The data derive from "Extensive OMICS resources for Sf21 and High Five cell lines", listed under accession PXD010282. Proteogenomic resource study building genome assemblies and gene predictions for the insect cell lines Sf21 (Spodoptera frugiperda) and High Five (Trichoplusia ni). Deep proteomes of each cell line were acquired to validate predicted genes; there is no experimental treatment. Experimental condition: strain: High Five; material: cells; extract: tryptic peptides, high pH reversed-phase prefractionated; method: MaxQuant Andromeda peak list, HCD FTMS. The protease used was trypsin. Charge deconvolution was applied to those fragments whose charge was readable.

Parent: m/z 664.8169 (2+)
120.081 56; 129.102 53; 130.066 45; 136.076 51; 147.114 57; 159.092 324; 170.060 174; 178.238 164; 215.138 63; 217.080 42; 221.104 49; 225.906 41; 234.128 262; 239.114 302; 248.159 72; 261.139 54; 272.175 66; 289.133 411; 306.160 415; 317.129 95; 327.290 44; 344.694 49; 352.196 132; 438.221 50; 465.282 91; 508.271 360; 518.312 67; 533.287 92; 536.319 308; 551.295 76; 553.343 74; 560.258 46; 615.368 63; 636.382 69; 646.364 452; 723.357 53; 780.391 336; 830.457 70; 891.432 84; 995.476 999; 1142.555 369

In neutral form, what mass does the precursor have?
M = (m/z − 1.00728) × 2 = 1327.619 Da.

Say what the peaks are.
mz,ion
147.114,y_1+ +K
248.159,y_2+ +T
508.271,y_4+ +PY
723.357,y_6+ +TN
780.391,y_7+ +G
995.476,y_9+ +SQ
1142.555,y_10+ +F
129.102,y_1-H2O+
891.432,y_8-NH3+
306.160,a_2+
120.081,imm F
136.076,imm Y
159.092,imm W

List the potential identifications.
WFSQGTNPYTK, probability 99%